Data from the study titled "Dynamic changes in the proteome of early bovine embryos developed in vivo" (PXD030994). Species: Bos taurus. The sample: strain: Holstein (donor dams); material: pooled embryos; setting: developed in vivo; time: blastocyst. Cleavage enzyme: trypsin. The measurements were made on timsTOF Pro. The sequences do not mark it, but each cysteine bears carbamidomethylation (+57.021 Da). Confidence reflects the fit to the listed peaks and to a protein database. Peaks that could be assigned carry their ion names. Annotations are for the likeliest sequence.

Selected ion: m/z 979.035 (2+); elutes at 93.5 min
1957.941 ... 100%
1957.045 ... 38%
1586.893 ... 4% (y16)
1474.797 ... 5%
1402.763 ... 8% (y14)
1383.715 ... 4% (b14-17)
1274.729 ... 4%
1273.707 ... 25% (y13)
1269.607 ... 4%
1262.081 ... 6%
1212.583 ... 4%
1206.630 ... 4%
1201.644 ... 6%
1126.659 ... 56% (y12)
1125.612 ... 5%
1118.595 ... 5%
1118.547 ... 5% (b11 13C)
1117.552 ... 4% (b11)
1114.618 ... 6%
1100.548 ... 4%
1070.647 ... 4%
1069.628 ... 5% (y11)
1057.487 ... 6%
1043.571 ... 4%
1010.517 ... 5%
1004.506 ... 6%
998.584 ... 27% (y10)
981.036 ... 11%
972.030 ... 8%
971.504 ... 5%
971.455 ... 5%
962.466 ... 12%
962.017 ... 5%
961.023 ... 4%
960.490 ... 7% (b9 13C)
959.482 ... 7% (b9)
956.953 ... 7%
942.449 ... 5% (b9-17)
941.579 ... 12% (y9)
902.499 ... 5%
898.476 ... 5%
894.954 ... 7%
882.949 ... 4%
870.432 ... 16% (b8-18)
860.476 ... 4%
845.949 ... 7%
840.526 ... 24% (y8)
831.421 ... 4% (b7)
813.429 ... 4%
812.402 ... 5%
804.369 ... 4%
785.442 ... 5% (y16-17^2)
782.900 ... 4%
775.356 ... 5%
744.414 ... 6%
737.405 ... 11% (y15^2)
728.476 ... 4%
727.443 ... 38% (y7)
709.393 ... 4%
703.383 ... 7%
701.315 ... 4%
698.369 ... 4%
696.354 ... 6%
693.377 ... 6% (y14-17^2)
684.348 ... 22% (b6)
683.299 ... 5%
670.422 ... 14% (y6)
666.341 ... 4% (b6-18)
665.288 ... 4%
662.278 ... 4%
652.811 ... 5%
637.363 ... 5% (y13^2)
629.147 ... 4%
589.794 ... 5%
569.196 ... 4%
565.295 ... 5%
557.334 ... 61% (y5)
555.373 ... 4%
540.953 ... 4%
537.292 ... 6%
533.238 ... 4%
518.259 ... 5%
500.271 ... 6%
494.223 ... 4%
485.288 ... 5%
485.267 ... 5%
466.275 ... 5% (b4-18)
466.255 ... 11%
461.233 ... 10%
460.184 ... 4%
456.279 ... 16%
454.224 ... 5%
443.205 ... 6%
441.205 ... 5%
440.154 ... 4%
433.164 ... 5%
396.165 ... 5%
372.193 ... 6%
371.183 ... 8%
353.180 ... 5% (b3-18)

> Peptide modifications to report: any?
Nope.

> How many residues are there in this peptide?
19 amino acid residues.

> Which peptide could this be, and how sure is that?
{"EQLLAEFGAGTLGLPALTR": "very high, 99%"}

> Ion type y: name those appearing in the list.
y5, y6, y7, y8, y9, y10, y11, y12, y13, y14, y15 and y16.

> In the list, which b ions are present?
b6, b7, b9 and b11.

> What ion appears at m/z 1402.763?
At m/z 1402.763 the ion is y14, which denotes the last 14 residues (EFGAGTLGLPALTR), charge 1+.

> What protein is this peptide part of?
Epiplakin 1 (EPPK1, A0A3Q1LMV9), residues 2544 to 2562.